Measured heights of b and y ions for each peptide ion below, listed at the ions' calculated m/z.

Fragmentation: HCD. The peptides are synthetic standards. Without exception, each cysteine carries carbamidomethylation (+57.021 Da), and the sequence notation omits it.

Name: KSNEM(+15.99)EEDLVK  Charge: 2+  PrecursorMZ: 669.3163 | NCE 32
<147.113, 100> y1
<216.134, 12> b2
<246.181, 49> y2
<330.177, 5> b3
<359.265, 36> y3
<432.674, 3> b7²⁺
<459.220, 10> b4
<474.292, 17> y4
<490.187, 15> b8²⁺
<603.335, 11> y5
<606.255, 8> b5
<732.377, 12> y6
<735.298, 9> b6
<864.340, 11> b7
<879.413, 15> y7
<979.367, 94> b8
<1008.455, 9> y8
<1092.451, 66> b9
<1122.498, 17> y9
<1191.520, 40> b10
<1209.530, 44> y10

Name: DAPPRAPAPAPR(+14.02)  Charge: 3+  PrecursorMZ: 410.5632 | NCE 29
<187.071, 7> b2
<189.135, 9> y1
<227.642, 10> y4²⁺
<286.187, 6> y2
<357.224, 1> y3
<425.256, 4> y8²⁺
<454.277, 23> y4
<473.783, 65> y9²⁺
<522.309, 100> y10²⁺
<525.314, 2> y5
<608.315, 2> b6
<622.367, 4> y6
<693.404, 4> y7

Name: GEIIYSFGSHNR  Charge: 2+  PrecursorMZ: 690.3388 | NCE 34
<175.119, 10> y1
<187.071, 38> b2
<289.162, 7> y2
<300.155, 82> b3
<359.175, 4> y6²⁺
<402.691, 6> y7²⁺
<413.239, 9> b4
<426.221, 6> y3
<484.223, 9> y8²⁺
<513.253, 7> y4
<540.765, 5> y9²⁺
<570.274, 30> y5
<597.307, 2> y10²⁺
<717.343, 28> y6
<804.375, 73> y7
<967.438, 100> y8
<1080.522, 31> y9
<1193.606, 4> y10